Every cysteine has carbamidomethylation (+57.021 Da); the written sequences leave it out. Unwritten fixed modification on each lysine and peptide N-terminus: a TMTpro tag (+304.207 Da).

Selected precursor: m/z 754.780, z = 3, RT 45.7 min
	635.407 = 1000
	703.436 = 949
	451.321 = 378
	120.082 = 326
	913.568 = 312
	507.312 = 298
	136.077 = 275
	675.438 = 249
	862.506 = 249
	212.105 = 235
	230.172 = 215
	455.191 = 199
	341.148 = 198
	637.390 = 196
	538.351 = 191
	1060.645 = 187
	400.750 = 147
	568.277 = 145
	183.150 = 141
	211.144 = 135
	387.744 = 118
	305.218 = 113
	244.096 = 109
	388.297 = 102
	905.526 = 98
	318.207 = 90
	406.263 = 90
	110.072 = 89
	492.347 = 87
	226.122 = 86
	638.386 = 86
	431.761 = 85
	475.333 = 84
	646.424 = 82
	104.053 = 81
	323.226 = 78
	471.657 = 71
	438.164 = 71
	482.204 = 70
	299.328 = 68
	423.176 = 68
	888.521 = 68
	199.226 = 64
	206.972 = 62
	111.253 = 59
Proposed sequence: TTPVPLFPNENLPSK
Confidence: high, 90%
Chemical formula: C92[13C]14H170N20[15N]4O29
Explained intensity: 65%
Cleavages seen: 8 of 14
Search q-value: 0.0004
Protein match: La-related protein 6 (Larp6, Q8BN59)
Protein positions: 170-184
Fragment annotation:
	635.407 = 1000 <y3>
	703.436 = 949 <b4>
	451.321 = 378 <y1>
	120.082 = 326 <Imm-F>
	913.568 = 312 <b6>
	507.312 = 298 <b2>
	136.077 = 275 <unassigned>
	675.438 = 249 <a4>
	862.506 = 249 <unassigned>
	212.105 = 235 <int(PN)>
	230.172 = 215 <unassigned>
	455.191 = 199 <int(PNEN)>
	341.148 = 198 <int(PNE)>
	637.390 = 196 <unassigned>
	538.351 = 191 <y2>
	1060.645 = 187 <b7>
	400.750 = 147 <unassigned>
	568.277 = 145 <int(PNENL)>
	183.150 = 141 <int(PL-CO)>
	211.144 = 135 <int(PL)>
	387.744 = 118 <unassigned>
	305.218 = 113 <whole tag>
	244.096 = 109 <unassigned>
	388.297 = 102 <unassigned>
	905.526 = 98 <unassigned>
	318.207 = 90 <y3 2+>
	406.263 = 90 <b1>
	110.072 = 89 <unassigned>
	492.347 = 87 <unassigned>
	226.122 = 86 <unassigned>
	638.386 = 86 <unassigned>
	431.761 = 85 <unassigned>
	475.333 = 84 <unassigned>
	646.424 = 82 <unassigned>
	104.053 = 81 <unassigned>
	323.226 = 78 <unassigned>
	471.657 = 71 <unassigned>
	438.164 = 71 <unassigned>
	482.204 = 70 <unassigned>
	299.328 = 68 <unassigned>
	423.176 = 68 <unassigned>
	888.521 = 68 <unassigned>
	199.226 = 64 <unassigned>
	206.972 = 62 <unassigned>
	111.253 = 59 <unassigned>

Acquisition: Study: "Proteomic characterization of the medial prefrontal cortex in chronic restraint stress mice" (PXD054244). The analysed material came from Mus musculus. Recorded for this sample: material: medial prefrontal cortex. Protein digestion was performed with trypsin. Data acquired on Orbitrap Fusion Lumos.